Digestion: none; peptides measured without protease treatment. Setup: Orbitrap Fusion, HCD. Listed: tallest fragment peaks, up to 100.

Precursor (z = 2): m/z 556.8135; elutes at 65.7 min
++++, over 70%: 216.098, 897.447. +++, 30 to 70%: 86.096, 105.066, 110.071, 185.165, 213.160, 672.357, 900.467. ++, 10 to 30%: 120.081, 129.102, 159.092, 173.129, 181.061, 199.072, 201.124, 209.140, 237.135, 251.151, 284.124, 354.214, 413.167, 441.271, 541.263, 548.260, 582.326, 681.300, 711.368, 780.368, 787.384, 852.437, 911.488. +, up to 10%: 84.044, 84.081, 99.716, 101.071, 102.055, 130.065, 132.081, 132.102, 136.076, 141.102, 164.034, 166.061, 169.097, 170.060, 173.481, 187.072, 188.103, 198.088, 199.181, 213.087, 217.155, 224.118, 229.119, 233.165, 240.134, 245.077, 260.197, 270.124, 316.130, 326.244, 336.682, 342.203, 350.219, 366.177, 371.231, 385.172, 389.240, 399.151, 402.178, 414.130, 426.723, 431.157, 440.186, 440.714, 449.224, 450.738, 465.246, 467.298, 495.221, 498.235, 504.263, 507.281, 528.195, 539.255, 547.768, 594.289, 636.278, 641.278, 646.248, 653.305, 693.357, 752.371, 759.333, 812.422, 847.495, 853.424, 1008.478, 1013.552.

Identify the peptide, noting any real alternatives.
VLLDPADEKL 99%

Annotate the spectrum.
132.102 y1, 260.197 y2, 389.240 y3, 504.263 y4, 672.357 y6, 336.682 y6^2+, 787.384 y7, 900.467 y8, 450.738 y8^2+, 1013.552 y9, 507.281 y9^2+, 213.160 b2, 326.244 b3, 441.271 b4, 853.424 b8, 371.231 y3-H2O, 185.165 a2, 284.124 internal-DPA, 342.203 internal-LLD, 399.151 internal-DPAD, 413.167 internal-PADE, 541.263 internal-PADEK, 84.044 imm. E-H2O, 84.081 imm. K-NH3, 86.096 imm. L/I, 102.055 imm. E
Another precursor seems to contribute: SQWEDIHVV [z=2] - 216.098 b2, 217.155 y2, 354.214 y3, 402.178 b3, 467.298 y4, 582.326 y5, 646.248 b5, 711.368 y6, 759.333 b6, 897.447 y7